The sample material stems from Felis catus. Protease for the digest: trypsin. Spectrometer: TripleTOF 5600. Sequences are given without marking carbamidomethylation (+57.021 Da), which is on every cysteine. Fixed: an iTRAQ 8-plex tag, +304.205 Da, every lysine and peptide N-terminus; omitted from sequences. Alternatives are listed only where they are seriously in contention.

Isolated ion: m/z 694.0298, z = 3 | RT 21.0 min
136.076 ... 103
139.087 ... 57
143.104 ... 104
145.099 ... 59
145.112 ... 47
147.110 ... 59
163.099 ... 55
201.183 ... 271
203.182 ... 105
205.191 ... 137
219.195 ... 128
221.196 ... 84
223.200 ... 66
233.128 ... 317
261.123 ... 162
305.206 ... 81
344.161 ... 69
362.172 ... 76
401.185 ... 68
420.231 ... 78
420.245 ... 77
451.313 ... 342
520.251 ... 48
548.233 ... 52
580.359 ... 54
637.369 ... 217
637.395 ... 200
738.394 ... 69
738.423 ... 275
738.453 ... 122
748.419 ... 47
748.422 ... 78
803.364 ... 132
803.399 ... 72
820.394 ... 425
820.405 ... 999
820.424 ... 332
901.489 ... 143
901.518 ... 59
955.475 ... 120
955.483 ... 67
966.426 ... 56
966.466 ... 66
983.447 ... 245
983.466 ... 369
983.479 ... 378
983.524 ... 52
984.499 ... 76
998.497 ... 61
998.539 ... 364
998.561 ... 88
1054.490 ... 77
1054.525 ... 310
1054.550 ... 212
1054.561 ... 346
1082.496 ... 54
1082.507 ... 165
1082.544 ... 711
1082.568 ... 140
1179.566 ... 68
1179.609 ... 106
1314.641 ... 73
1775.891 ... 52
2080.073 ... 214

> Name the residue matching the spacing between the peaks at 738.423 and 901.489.
The gap amounts to 163.066; the matching residue is tyrosine (Y) at residue mass 163.063.

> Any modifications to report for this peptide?
No modification to report.

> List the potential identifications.
DREDYVPYTGEK
Chance of being right: 99%
Alternatives: -

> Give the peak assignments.
451.313 y1, 580.359 y2, 738.423 y4, 901.489 y5, 998.539 y6, 420.245 b1, 820.405 b4, 983.479 b5, 1082.544 b6, 1179.609 b7, 803.399 b4-NH3, 966.466 b5-NH3, 955.475 a5, 2080.073 parent, 344.161 internal PYT-H2O, 362.172 internal PYT, 548.233 internal PYTGE, 136.076 immonium Y

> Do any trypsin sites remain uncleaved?
1 in total, after R2.

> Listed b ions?
b1, b4, b5, b6 and b7.